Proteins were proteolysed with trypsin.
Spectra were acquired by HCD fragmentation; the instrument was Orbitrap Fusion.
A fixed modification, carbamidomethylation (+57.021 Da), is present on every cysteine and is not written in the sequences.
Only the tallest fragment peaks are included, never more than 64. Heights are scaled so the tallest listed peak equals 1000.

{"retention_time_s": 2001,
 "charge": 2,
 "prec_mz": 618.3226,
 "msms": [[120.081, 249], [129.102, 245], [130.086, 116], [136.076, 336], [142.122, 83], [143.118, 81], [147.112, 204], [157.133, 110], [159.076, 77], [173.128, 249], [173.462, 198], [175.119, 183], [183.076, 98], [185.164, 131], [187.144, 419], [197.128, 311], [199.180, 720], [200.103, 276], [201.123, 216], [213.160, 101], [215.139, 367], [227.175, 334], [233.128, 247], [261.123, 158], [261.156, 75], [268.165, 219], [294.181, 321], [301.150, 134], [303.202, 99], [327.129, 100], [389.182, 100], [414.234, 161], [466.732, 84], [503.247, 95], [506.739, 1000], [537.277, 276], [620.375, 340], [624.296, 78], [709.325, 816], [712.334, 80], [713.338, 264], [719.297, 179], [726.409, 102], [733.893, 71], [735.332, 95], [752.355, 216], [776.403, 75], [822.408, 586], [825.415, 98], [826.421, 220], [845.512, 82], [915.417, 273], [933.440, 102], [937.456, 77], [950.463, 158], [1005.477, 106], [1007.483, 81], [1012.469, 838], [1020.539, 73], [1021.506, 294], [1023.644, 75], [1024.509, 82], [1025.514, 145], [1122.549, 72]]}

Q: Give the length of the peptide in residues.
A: Peptide length = 11 residues.

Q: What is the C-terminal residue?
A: It is arginine (R).

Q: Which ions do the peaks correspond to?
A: {"y6": 709.325, "y7": 822.408, "a2": 187.144, "b2": 215.139, "b2-H2O": 197.128, "y9": 1021.506, "y4": 537.277, "F immonium": 120.081, "b3-H2O": 268.165, "y1": 175.119, "b4": 414.234, "y8": 950.463, "internal-TAQ": 301.150, "y8-NH3": 933.440, "y8-H2O++": 466.732, "y10": 1122.549}

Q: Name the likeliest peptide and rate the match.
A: LTAQLGDTNFR
ID confidence: high

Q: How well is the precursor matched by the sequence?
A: From the calculated m/z, 618.3226, an error of 0.0 ppm follows.

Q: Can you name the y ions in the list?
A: y1, y4, y6, y7, y8, y9 and y10.

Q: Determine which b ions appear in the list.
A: b2 and b4.

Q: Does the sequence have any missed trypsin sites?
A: Zero.